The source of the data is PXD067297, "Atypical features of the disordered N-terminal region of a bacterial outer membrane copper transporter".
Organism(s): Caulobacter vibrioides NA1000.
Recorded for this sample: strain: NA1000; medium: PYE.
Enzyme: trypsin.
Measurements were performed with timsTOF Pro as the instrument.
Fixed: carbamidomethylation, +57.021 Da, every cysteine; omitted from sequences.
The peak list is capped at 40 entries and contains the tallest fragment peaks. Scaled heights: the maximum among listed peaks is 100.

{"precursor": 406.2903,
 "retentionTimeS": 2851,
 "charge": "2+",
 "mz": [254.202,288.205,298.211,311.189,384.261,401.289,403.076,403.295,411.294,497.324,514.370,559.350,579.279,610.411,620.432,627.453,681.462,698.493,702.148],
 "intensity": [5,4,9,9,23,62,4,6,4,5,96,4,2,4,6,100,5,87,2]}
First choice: LALLLLR
Reliability: 50%
Other possibilities: LAILLIR 50%
Marked peaks, assuming the first:
288.205	y2
298.211	b3
384.261	y3-NH3
401.289	y3
411.294	b4
514.370	y4
627.453	y5
681.462	y6-NH3
698.493	y6